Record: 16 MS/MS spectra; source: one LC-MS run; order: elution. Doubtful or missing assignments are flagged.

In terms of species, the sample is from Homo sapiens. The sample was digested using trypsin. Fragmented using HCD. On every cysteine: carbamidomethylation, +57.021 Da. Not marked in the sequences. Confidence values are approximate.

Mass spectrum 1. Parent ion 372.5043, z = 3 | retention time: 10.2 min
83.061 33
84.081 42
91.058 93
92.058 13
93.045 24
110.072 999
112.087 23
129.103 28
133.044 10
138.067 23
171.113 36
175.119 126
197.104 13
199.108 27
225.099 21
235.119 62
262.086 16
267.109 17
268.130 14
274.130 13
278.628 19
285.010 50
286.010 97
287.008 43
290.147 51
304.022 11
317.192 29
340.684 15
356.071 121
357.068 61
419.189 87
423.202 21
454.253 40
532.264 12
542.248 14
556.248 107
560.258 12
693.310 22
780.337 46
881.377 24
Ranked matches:
- HPTSHHEDR [very strong, 99%]
Theoretical neutral mass: 1114.4904 Da
Peak assignments:
y1: 175.119
y2: 290.147
y3: 419.189
y4: 556.248
y4²⁺: 278.628
y5: 693.310
y6: 780.337
b2: 235.119
b4: 423.202
b5: 560.258
b5-H2O: 542.248
a5: 532.264
int. PT-CO: 171.113
int. SH-CO: 197.104
int. PT: 199.108
int. SH: 225.099
int. HE: 267.109
imm H: 110.072
imm R-NH3: 112.087

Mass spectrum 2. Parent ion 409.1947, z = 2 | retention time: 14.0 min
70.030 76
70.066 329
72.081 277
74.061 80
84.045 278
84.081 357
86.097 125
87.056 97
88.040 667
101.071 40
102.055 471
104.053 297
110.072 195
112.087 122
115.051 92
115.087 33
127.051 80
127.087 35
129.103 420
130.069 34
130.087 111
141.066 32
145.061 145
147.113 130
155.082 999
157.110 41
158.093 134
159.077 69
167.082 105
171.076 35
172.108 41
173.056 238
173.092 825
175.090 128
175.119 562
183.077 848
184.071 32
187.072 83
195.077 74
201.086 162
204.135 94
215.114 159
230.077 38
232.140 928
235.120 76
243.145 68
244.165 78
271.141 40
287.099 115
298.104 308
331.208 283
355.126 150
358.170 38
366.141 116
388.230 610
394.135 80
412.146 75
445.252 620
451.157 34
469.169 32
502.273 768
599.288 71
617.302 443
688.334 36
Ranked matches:
- EADGGGVGR [very strong, 99%]
Theoretical neutral mass: 816.3726 Da
Peak assignments:
y1: 175.119
y2: 232.140
y3: 331.208
y4: 388.230
y5: 445.252
y6: 502.273
y7: 617.302
y8: 688.334
b2: 201.086
y1-H2O: 157.110
y1-NH3: 158.093
y2-NH3: 215.114
y7-H2O: 599.288
b2-H2O: 183.077
b3-H2O: 298.104
b4-H2O: 355.126
b5-H2O: 412.146
b6-H2O: 469.169
a1: 102.055
a2: 173.092
int. GG-CO: 87.056
int. GG: 115.051
int. DG-CO: 145.061
int. AD-CO: 159.077
int. DG: 173.056
int. AD: 187.072
int. DGG: 230.077
int. GGGV: 271.141
int. DGGG: 287.099
imm V: 72.081
imm E-H2O: 84.045
imm D: 88.040
imm R-NH3: 112.087

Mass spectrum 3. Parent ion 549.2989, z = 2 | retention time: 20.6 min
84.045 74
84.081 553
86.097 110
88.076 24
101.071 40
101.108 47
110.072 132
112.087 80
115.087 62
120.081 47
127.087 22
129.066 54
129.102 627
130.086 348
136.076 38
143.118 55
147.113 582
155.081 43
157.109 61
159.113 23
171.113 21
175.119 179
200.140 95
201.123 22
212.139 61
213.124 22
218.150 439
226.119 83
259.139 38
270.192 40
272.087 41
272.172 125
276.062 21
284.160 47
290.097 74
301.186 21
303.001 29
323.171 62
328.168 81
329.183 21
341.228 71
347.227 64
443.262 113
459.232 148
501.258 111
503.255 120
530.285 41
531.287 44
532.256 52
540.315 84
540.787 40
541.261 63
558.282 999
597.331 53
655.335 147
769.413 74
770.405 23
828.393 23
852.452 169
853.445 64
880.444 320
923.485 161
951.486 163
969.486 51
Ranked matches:
- RIACGPPQAK [very strong, 99%]
Theoretical neutral mass: 1096.5811 Da
Peak assignments:
y1: 147.113
y2: 218.150
y4: 443.262
y5: 540.315
y6: 597.331
y8: 828.393
b2: 270.192
b3: 341.228
b4: 501.258
b5: 558.282
b6: 655.335
b6²⁺: 328.168
b8: 880.444
b9: 951.486
y1-H2O: 129.102
y1-NH3: 130.086
y2-H2O: 200.140
y2-NH3: 201.123
y3-NH3: 329.183
b5-NH3: 541.261
a5: 530.285
a8: 852.452
a9: 923.485
p-NH3²⁺: 540.787
int. GP-CO: 127.087
int. GP: 155.081
int. PQ: 226.119
int. PPQ: 323.171
imm Q-NH3: 84.045
imm K-NH3: 84.081
imm L/I: 86.097
imm Q: 101.071
imm K: 101.108
imm R-NH3: 112.087

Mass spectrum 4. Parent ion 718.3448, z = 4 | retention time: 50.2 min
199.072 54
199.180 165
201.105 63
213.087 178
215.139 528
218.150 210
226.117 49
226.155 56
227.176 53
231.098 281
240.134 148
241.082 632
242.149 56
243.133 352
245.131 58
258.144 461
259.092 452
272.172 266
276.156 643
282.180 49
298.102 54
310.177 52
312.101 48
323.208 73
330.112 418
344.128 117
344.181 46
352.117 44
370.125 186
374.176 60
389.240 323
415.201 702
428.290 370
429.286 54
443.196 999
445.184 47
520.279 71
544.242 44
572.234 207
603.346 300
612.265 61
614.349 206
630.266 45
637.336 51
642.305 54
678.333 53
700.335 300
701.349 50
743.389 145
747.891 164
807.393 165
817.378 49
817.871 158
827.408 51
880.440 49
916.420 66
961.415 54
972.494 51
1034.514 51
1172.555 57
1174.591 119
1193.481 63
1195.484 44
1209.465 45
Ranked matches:
- TLEENKEEEGSEPPKAETQEGEPIAK as its M+1 isotope [weak, 50%]
- TLEEN(+0.98)KEEEGSEPPKAETQEGEPIAK [weak, 40%]
Peak assignments for the first candidate:
y2: 218.150
y4: 428.290
y6: 614.349
y7: 743.389
y9: 972.494
y14²⁺: 747.891
b2: 215.139
b3: 344.181

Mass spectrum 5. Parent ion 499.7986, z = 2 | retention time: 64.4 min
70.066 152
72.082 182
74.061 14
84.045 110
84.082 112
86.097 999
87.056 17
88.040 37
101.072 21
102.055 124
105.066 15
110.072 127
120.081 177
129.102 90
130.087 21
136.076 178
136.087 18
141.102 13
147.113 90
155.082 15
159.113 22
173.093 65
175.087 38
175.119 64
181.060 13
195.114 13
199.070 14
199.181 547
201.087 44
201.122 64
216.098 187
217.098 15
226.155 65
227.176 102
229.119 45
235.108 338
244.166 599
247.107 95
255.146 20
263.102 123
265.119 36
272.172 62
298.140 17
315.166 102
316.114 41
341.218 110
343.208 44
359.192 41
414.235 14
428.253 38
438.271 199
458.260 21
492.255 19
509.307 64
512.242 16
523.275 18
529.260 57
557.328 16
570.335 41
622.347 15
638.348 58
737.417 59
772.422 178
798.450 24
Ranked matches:
- IISQVVDPK [strong, 90%]
Theoretical neutral mass: 997.5808 Da
Peak assignments:
y1: 147.113
y2: 244.166
y3: 359.192
y4: 458.260
y5: 557.328
y7: 772.422
b2: 227.176
y1-H2O: 129.102
y1-NH3: 130.087
y2-H2O: 226.155
b7-H2O: 737.417
a2: 199.181
int. IS: 201.122
int. SQ: 216.098
int. SQV: 315.166
int. SQVV: 414.235
int. ISQV: 428.253
imm P: 70.066
imm V: 72.082
imm Q-NH3: 84.045
imm K-NH3: 84.082
imm L/I: 86.097
imm D: 88.040
imm Q: 101.072

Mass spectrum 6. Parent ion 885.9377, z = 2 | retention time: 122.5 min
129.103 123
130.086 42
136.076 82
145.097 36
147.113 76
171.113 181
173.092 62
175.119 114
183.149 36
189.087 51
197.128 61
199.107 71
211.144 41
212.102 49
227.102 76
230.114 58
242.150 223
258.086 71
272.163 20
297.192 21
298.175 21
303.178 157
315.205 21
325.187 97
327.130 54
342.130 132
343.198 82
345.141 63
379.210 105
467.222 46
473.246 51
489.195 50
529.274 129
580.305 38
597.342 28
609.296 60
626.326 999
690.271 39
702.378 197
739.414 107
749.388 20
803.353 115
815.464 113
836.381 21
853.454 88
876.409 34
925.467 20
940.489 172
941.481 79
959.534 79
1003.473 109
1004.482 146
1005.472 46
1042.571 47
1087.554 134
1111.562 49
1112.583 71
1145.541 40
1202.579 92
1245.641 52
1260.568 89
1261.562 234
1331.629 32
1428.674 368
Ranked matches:
- LGATPEDFSNLPPEQR [very strong, 99%]
Theoretical neutral mass: 1769.8584 Da
Peak assignments:
y1: 175.119
y2: 303.178
y4: 529.274
y5: 626.326
y6: 739.414
y7: 853.454
y8: 940.489
y9: 1087.554
y10: 1202.579
y11: 1331.629
y12: 1428.674
b2: 171.113
b3: 242.150
b4: 343.198
b11: 1145.541
y5-NH3: 609.296
b4-H2O: 325.187
a4: 315.205
int. AT-CO: 145.097
int. AT: 173.092
int. LP-CO: 183.149
int. TP: 199.107
int. LP: 211.144
int. GAT-H2O: 212.102
int. PE: 227.102
int. GAT: 230.114
int. PED: 342.130
int. PEDF: 489.195
int. PEDFSN: 690.271

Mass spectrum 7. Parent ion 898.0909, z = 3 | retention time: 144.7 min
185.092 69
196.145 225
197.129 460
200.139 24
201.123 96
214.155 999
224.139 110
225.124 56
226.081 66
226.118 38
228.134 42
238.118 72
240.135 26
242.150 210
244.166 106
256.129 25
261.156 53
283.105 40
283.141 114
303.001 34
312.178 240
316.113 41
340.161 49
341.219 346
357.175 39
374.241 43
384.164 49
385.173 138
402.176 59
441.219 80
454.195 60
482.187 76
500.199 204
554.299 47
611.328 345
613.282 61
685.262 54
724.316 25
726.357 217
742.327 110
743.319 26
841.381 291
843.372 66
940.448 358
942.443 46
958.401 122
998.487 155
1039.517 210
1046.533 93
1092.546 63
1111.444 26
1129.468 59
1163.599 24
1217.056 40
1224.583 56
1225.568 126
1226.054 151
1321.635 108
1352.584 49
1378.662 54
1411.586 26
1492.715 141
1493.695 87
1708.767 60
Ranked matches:
- QIPSAEDLETDGGGPGQVVDDGLEHR as its M+1 isotope [strong, 90%]
Theoretical neutral mass: 2690.2420 Da
Peak assignments:
y2: 312.178
y3: 441.219
y4: 554.299
y5: 611.328
y6: 726.357
y7: 841.381
y8: 940.448
y9: 1039.517
y11: 1224.583
y12: 1321.635
y13: 1378.662
y15: 1492.715
y17: 1708.767
y24²⁺: 1225.568
b2: 242.150
y24-NH3²⁺: 1217.056
b2-H2O: 224.139
b2-NH3: 225.124
b7-NH3: 724.316
b14-H2O: 1352.584
a2: 214.155
int. PS: 185.092
int. QV-CO: 200.139
int. QV: 228.134
int. PSA-H2O: 238.118
int. PSA: 256.129
int. PGQ: 283.141
int. AED: 316.113
int. GPGQ: 340.161
int. PSAE: 385.173
int. PSAED: 500.199
int. PSAEDL: 613.282

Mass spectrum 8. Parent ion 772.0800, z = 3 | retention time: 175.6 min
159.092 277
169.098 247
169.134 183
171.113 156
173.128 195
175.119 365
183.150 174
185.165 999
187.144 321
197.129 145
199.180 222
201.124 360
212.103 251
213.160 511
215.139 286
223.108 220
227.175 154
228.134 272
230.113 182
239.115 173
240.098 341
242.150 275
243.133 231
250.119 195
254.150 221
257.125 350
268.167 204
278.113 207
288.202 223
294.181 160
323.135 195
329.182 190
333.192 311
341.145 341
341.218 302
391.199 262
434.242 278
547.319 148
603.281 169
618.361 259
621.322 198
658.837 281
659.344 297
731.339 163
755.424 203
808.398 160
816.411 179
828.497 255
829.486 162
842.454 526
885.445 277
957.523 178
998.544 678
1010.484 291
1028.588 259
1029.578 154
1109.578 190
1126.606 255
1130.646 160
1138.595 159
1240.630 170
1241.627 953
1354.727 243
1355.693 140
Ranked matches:
- VLQQTLNYIN(+0.98)QGVSHALTWK [strong, 95%]
Theoretical neutral mass: 2313.2117 Da
Peak assignments:
y2: 333.192
y3: 434.242
y4: 547.319
y5: 618.361
y6: 755.424
y7: 842.454
y9: 998.544
y10: 1126.606
y11: 1241.627
y11²⁺: 621.322
y12: 1354.727
y14²⁺: 816.411
b2: 213.160
b3: 341.218
y10-NH3: 1109.578
b12-H2O: 1355.693
a2: 185.165
int. TLN: 329.182
int. LNY: 391.199
imm W: 159.092

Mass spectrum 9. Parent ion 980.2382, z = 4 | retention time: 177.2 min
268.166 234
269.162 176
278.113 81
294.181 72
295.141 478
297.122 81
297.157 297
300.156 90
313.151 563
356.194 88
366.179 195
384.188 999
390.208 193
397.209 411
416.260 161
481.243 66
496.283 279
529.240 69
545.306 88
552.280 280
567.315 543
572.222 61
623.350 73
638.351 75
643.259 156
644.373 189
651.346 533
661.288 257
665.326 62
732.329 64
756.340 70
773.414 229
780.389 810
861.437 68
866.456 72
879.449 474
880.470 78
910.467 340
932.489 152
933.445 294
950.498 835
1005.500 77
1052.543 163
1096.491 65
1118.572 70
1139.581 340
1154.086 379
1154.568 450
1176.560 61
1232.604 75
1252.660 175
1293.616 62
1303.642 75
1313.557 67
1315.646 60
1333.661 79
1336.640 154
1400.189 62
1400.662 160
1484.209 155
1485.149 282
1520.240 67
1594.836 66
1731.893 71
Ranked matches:
- PSQAPAVEVAPAGASYNPSFEDHQTLLSAAHEVELQR as its M+1 isotope [moderate, 75%]
- PSQAPAVEVAPAGASYN(+0.98)PSFEDHQTLLSAAHEVELQR [very weak, 10%]
Peak assignments for the first candidate:
y3: 416.260
y4: 545.306
y5: 644.373
y6: 773.414
y7: 910.467
y9: 1052.543
y10: 1139.581
y11: 1252.660
y14: 1594.836
y15: 1731.893
y15²⁺: 866.456
y20²⁺: 1154.086
y25²⁺: 1400.189
y27²⁺: 1484.209
b3: 313.151
b4: 384.188
b5: 481.243
b6: 552.280
b7: 651.346
b8: 780.389
b9: 879.449
b10: 950.498
b12: 1118.572
b15: 1333.661
b3-H2O: 295.141
b4-H2O: 366.179
b9-H2O: 861.437
b10-H2O: 932.489
b15-H2O: 1315.646
a4: 356.194
a7: 623.350
int. PAV: 268.166
int. YN: 278.113
int. QAP: 297.157
int. AVE: 300.156
int. PAVE: 397.209
int. PAVEVA: 567.315

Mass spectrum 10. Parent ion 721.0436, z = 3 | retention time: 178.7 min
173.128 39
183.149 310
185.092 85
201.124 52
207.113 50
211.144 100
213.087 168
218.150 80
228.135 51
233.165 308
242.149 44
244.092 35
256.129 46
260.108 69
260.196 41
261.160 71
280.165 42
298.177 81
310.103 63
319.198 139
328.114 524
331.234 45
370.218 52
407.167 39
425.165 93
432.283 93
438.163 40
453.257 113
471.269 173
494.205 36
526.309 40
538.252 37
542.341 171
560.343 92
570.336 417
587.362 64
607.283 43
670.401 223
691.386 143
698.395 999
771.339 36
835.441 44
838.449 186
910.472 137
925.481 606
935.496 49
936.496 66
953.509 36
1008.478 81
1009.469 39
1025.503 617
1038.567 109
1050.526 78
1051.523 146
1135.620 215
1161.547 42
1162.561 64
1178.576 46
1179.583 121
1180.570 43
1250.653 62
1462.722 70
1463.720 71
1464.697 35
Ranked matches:
- RNVTVQPDDPISFMQLTAK as its M+1 isotope [strong, 90%]
Theoretical neutral mass: 2159.1045 Da
Peak assignments:
y2: 218.150
y3: 319.198
y4: 432.283
y5: 560.343
y6: 691.386
y7: 838.449
y8: 925.481
y9: 1038.567
y10: 1135.620
y11: 1250.653
y13: 1462.722
b3: 370.218
b4: 471.269
b5: 570.336
b6: 698.395
b8: 910.472
b9: 1025.503
y2-NH3: 201.124
b4-H2O: 453.257
b9-NH3: 1008.478
a5: 542.341
a6: 670.401
int. PI-CO: 183.149
int. PD-CO: 185.092
int. PI: 211.144
int. PD: 213.087
int. VQ: 228.135
int. QL: 242.149
int. MQ: 260.108
int. PIS-H2O: 280.165
int. PIS: 298.177
int. PDD: 328.114
int. PDDP: 425.165
int. SFMQ: 494.205
int. PDDPI: 538.252
y13 M+1: 1463.720

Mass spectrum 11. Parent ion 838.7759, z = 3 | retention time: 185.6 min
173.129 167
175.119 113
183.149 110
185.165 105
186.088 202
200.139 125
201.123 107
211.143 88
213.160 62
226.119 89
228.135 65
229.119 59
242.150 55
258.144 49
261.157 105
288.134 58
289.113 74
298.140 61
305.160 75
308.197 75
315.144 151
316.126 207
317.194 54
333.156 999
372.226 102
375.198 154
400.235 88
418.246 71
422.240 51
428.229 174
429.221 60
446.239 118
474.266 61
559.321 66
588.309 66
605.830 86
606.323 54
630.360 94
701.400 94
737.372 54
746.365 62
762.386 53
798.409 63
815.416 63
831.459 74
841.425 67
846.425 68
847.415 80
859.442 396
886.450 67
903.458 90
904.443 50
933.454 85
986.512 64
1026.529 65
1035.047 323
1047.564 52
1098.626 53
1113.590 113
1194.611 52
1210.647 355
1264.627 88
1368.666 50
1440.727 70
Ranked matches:
- QGFLPPLNVNSHPPISDINVNNK [very strong, 99%]
Theoretical neutral mass: 2513.3027 Da
Peak assignments:
y2: 261.157
y3: 375.198
y4: 474.266
y5: 588.309
y6: 701.400
y8: 903.458
y10: 1113.590
y11: 1210.647
y11²⁺: 605.830
y18²⁺: 986.512
y19²⁺: 1035.047
b2: 186.088
b3: 333.156
b4: 446.239
y7-H2O: 798.409
y15-H2O²⁺: 815.416
y19-NH3²⁺: 1026.529
b3-H2O: 315.144
b3-NH3: 316.126
b4-H2O: 428.229
b4-NH3: 429.221
b16-NH3²⁺: 841.425
a3: 305.160
a4: 418.246
int. IS-CO: 173.129
int. LP-CO: 183.149
int. LN-CO: 200.139
int. IS: 201.123
int. LP: 211.143
int. LN: 228.135
int. DI: 229.119
int. LPP: 308.197
int. PPLN: 422.240

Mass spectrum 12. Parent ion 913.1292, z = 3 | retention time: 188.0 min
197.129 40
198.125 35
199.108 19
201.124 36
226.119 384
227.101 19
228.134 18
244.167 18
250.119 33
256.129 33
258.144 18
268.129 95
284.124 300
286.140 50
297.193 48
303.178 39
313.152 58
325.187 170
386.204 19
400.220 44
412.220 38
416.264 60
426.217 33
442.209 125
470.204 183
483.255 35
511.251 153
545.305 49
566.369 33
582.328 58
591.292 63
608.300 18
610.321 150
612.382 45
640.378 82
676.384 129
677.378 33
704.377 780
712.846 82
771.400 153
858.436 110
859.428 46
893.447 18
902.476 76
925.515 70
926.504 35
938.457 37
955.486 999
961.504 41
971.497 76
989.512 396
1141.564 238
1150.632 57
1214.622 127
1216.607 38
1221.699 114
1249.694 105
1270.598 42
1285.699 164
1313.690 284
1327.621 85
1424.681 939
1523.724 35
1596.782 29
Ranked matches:
- RSM(+15.99)SLIPTSPQVPGEWPSPEELGAR [very strong, 99%]
Theoretical neutral mass: 2736.3541 Da
Peak assignments:
y3: 303.178
y4: 416.264
y5: 545.305
y7: 771.400
y7²⁺: 386.204
y8: 858.436
y9: 955.486
y10: 1141.564
y11: 1270.598
y12: 1327.621
y13: 1424.681
y13²⁺: 712.846
b5: 591.292
b6: 704.377
b8: 902.476
b9: 989.512
b11: 1214.622
b12: 1313.690
y9-NH3: 938.457
b6-CH4SO: 640.378
b9-CH4SO: 925.515
b9-H2O: 971.497
b12-CH4SO: 1249.694
a6: 676.384
a12: 1285.699
int. VP: 197.129
int. PQ-CO: 198.125
int. PT: 199.108
int. SL: 201.124
int. PQ: 226.119
int. PE: 227.101
int. QV: 228.134
int. PTS-H2O: 268.129
int. PGE: 284.124
int. PTS: 286.140
int. SPQ: 313.152
int. PQV: 325.187
int. SPQV: 412.220
int. PGEW: 470.204
int. PTSPQ: 511.251
int. PQVPGE: 608.300
int. PTSPQV: 610.321

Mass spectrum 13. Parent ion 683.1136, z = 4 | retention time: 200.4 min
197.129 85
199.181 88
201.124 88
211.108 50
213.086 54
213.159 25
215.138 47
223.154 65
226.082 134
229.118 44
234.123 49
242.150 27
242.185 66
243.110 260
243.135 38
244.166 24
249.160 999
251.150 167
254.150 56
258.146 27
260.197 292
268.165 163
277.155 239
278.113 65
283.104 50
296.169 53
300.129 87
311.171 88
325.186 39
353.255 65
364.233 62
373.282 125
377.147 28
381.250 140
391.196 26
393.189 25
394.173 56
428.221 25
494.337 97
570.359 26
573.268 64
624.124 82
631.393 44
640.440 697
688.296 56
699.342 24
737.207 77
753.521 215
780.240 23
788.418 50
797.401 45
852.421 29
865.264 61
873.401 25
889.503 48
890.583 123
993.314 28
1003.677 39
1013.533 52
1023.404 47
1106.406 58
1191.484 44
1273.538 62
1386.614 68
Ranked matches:
- LYNQGKPVNFDDYGDIHIPAVILK [strong, 90%]
Theoretical neutral mass: 2728.4225 Da
Peak assignments:
y2: 260.197
y3: 373.282
y6: 640.440
y7: 753.521
y8: 890.583
y9: 1003.677
y18²⁺: 1013.533
b2: 277.155
b3: 391.196
y2-H2O: 242.185
a2: 249.160
int. PV: 197.129
int. DI-CO: 201.124
int. VI: 213.159
int. IH-CO: 223.154
int. DI: 229.118
int. NQ: 243.110
int. IH: 251.150
int. PAV: 268.165
int. YN: 278.113
int. NQG: 300.129
int. PVN: 311.171
int. IHI: 364.233
int. NFD: 377.147
int. IPAV: 381.250
int. PAVIL: 494.337
int. PVNFD: 573.268
int. PVNFDD: 688.296

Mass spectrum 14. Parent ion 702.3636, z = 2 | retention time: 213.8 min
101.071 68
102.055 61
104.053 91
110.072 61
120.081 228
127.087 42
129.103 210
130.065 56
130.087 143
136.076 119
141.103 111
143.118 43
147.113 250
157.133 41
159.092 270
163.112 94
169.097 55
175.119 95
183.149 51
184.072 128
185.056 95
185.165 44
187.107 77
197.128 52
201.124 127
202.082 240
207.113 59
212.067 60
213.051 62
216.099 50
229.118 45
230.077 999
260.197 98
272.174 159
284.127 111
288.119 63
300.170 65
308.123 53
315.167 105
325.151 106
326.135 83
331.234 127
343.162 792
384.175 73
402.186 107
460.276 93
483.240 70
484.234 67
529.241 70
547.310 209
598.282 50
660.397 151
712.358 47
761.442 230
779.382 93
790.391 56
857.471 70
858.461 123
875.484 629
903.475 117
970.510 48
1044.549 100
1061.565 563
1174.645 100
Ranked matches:
- NDLWNTLSEALK [very strong, 99%]
Theoretical neutral mass: 1402.7092 Da
Peak assignments:
y1: 147.113
y2: 260.197
y3: 331.234
y4: 460.276
y5: 547.310
y6: 660.397
y7: 761.442
y8: 875.484
y9: 1061.565
y10: 1174.645
b2: 230.077
b3: 343.162
b4: 529.241
y1-H2O: 129.103
y1-NH3: 130.087
y8-H2O: 857.471
y8-NH3: 858.461
b2-H2O: 212.067
b2-NH3: 213.051
b3-H2O: 325.151
b3-NH3: 326.135
a2: 202.082
a3: 315.167
int. LS: 201.124
int. NT: 216.099
int. DL: 229.118
int. LW-CO: 272.174
int. SEA: 288.119
int. LW: 300.170
imm E: 102.055
imm W: 159.092

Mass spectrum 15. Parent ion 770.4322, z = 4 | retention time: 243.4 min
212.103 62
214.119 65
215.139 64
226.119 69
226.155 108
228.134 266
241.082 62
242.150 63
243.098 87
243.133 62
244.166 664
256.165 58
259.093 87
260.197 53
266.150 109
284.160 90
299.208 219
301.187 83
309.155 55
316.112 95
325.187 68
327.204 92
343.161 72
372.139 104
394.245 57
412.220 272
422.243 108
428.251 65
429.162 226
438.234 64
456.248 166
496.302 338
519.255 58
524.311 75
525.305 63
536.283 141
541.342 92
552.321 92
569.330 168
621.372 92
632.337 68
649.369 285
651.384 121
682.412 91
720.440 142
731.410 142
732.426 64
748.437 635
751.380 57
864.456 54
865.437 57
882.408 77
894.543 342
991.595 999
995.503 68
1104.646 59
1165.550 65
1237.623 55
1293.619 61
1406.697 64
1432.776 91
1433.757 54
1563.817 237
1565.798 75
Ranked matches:
- LGGVELLQDTLGHVMPSVQLPPNINLVPK [strong, 90%]
Theoretical neutral mass: 3077.6947 Da
Peak assignments:
y2: 244.166
y8: 894.543
y9: 991.595
y9²⁺: 496.302
b3: 228.134
b4: 327.204
b5: 456.248
b6: 569.330
b7: 682.412
b14: 1432.776
b15: 1563.817
y2-H2O: 226.155
b5-H2O: 438.234
a4: 299.208
a5: 428.251
int. PN: 212.103
int. GGV: 214.119
int. TL: 215.139
int. LQ: 242.150
int. EL: 243.133
int. PSV-H2O: 266.150
int. PSV: 284.160
int. PPN: 309.155
int. PNI: 325.187
int. GGVE: 343.161
int. PSVQ: 412.220
int. LPPN: 422.243
int. PSVQL: 525.305
int. PPNIN: 536.283
int. PPNINL: 649.369
int. PNINLV: 651.384

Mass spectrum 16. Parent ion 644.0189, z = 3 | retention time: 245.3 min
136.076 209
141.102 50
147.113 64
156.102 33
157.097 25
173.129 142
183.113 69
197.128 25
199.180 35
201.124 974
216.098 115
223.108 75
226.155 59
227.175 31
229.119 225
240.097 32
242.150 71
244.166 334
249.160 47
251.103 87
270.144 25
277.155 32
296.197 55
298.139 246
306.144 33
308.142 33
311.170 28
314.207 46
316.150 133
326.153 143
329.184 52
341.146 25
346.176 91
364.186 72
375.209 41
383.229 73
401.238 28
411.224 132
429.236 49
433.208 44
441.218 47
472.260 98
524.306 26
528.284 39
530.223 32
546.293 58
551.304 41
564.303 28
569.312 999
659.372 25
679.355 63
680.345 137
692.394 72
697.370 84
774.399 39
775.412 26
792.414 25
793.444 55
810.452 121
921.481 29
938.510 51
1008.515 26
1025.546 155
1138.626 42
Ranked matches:
- DLSILSYLSQLQPPMPK [very strong, 99%]
Theoretical neutral mass: 1929.0281 Da
Peak assignments:
y1: 147.113
y2: 244.166
y3: 375.209
y4: 472.260
y5: 569.312
y6: 697.370
y7: 810.452
y8: 938.510
y9: 1025.546
y10: 1138.626
b2: 229.119
b3: 316.150
b4: 429.236
b7: 792.414
y2-H2O: 226.155
y6-NH3: 680.345
y8-NH3: 921.481
y9-NH3: 1008.515
b3-H2O: 298.139
b4-H2O: 411.224
b5-H2O: 524.306
b7-H2O: 774.399
a2: 201.124
a4: 401.238
int. IL-CO: 199.180
int. SQ: 216.098
int. SY-CO: 223.108
int. IL: 227.175
int. QL: 242.150
int. YL-CO: 249.160
int. SY: 251.103
int. YL: 277.155
int. LSI-H2O: 296.197
int. LSQ-H2O: 311.170
int. LSI: 314.207
int. PPM: 326.153
int. LSQ: 329.184
int. LSY-H2O: 346.176
int. LSY: 364.186
imm Y: 136.076